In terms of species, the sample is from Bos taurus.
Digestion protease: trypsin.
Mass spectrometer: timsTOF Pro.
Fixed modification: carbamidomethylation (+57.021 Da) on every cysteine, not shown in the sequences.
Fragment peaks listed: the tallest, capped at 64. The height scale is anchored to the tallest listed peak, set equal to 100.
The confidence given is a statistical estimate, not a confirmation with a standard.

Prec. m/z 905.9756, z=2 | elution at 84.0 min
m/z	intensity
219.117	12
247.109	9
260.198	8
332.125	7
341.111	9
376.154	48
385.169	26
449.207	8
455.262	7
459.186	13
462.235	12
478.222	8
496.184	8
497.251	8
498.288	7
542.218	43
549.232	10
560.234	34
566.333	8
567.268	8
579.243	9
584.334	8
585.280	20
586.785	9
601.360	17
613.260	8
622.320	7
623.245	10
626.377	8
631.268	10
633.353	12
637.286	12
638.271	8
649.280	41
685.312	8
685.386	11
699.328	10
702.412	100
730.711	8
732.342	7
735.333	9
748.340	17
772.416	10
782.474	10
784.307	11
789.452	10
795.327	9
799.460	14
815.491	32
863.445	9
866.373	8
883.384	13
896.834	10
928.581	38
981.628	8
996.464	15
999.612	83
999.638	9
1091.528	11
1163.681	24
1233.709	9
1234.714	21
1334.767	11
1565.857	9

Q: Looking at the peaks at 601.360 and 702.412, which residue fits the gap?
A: With a residue mass of 101.048, threonine (T) matches the gap of 101.052.

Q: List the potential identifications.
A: M(+15.99)VETTAYALLTNLNLK (99%)

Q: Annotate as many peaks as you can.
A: 702.412 = y6 | 999.612 = y9 | 376.154 = b3 | 649.280 = b6 | 928.581 = y8 | 560.234 = b5-H2O | 815.491 = y7 | 585.280 = b6-CH4SO | 601.360 = y5 | 996.464 = b9 | 883.384 = b8 | 459.186 = b4-H2O | 219.117 = a2 | 685.386 = y6-NH3 | 1334.767 = y12 | 1091.528 = b10-H2O | 631.268 = b6-H2O | 1233.709 = y11 | 247.109 = b2 | 260.198 = y2 | 584.334 = y5-NH3